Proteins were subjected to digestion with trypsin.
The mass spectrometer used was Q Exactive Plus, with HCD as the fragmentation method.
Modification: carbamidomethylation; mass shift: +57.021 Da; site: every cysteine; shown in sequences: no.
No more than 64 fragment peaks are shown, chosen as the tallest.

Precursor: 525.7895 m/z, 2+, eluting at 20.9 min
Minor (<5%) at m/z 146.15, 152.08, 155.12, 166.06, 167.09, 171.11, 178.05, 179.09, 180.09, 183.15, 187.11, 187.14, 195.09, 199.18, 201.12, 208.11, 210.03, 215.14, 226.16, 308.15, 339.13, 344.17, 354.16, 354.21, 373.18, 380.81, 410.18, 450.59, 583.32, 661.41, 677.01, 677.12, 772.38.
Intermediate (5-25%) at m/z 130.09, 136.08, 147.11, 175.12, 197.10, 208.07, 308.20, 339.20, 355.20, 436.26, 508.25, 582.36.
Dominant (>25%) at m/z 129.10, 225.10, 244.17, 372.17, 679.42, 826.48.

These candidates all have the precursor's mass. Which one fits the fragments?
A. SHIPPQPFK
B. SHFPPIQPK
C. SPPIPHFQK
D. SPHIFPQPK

Pick B, SHFPPIQPK. Looking at matched b and y ions, we get 3 for A, 7 for B, 1 for C and 2 for D.

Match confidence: 99%
Annotated peaks: y1 +K (147.11), y2 +P (244.17), y5 +PIQ (582.36), y6 +P (679.42), y7 +F (826.48), b2 +SH (225.10), b3 +F (372.17), y1-H2O (129.10), y1-NH3 (130.09), y2-H2O (226.16), y3-H2O (354.21), y3-NH3 (355.20), b3-H2O (354.16), a2 (197.10), a3 (344.17), PPI internal (308.20), PIQ internal (339.20), PPIQ internal (436.26)